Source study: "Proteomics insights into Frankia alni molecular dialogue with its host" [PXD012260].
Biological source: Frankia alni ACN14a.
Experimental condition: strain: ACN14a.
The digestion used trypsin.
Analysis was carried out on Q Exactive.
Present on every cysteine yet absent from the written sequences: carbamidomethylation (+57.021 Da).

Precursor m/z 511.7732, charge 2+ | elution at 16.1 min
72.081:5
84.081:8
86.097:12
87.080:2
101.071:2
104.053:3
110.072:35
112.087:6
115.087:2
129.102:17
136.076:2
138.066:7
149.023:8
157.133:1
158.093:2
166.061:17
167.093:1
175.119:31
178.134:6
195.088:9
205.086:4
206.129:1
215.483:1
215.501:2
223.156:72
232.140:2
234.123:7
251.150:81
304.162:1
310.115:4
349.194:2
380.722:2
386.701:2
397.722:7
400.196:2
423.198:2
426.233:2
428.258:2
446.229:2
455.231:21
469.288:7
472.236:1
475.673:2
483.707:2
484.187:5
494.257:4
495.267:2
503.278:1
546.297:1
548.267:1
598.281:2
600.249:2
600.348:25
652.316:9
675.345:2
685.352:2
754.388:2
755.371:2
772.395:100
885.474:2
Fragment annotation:
y1 175.119
y7 675.345
y8 772.395
y8++ 386.701
y9 885.474
b2 251.150
y1-NH3 158.093
y8-H2O 754.388
y8-NH3 755.371
a2 223.156
internal PGTAV 426.233
immonium V 72.081
immonium L/I 86.097
immonium H 110.072
immonium R-NH3 112.087
Proposed peptide: HLPGTAVGDR
Reliability: good
Chemical formula: C43H71N15O14 | Monoisotopic mass: 1021.5305 Da | Share of listed intensity explained: 63% | Cleavages seen: 4 of 9 | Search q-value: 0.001